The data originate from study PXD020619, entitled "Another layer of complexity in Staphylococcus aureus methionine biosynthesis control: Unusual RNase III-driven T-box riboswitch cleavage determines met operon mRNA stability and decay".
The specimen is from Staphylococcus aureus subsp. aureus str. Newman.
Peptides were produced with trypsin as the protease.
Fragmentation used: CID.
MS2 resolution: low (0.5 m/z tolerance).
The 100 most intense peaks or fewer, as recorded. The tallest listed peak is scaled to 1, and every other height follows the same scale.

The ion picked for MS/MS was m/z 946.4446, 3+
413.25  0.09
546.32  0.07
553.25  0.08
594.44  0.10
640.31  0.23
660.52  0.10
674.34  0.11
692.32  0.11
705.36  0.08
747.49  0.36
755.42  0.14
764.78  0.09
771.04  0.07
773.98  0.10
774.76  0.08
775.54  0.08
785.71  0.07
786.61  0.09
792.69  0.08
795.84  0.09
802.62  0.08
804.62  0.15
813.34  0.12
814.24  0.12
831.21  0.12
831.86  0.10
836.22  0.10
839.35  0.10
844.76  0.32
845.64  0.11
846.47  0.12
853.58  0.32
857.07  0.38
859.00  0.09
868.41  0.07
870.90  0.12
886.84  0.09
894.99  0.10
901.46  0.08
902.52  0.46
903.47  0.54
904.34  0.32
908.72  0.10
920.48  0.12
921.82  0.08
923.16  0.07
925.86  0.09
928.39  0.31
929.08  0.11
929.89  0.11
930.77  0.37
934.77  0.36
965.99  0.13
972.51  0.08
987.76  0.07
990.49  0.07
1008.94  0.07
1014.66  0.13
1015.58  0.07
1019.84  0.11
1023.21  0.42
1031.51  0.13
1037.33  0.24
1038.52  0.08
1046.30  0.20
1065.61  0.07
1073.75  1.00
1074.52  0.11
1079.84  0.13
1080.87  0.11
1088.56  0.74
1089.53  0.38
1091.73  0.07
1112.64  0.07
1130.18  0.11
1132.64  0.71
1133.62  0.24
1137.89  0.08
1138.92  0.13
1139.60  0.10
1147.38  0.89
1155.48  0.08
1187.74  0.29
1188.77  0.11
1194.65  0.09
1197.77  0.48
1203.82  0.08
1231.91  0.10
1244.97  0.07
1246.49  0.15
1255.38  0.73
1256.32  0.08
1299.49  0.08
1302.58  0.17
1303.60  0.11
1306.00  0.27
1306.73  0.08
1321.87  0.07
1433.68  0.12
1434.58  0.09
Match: no confident match